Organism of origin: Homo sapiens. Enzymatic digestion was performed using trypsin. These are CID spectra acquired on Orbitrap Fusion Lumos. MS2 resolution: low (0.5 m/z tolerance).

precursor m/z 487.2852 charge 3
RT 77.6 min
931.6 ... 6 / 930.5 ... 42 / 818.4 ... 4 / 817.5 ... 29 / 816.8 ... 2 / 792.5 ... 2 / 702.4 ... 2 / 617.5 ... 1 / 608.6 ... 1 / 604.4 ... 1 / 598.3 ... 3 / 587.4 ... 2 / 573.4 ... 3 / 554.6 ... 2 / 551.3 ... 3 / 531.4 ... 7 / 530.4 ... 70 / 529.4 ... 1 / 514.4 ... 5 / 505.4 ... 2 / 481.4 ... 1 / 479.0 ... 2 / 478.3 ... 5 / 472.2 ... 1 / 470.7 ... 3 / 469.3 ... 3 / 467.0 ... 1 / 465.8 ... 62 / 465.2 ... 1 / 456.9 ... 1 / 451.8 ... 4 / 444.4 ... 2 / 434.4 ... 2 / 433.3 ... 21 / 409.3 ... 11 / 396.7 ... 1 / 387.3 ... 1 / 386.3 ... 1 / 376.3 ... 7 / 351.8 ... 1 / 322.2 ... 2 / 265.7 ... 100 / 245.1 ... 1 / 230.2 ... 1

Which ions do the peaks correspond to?
y1 376.3; y2 433.3; y3 530.4; y3++ 265.7; y4++ 322.2; y8++ 551.3; b3 573.4; b4 702.4; b5 817.5; b5++ 409.3; b6 930.5; b6++ 465.8; b7++ 514.4; y2 isotope 434.4; y3 isotope 531.4; b5 isotope 818.4; b6 isotope 931.6

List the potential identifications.
(tmt)-ETIEDLPGK(tmt)
ID confidence: 0.99

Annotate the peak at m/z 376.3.
The annotation at m/z 376.3 is y1, which stands for the last residue (K), charge 1+.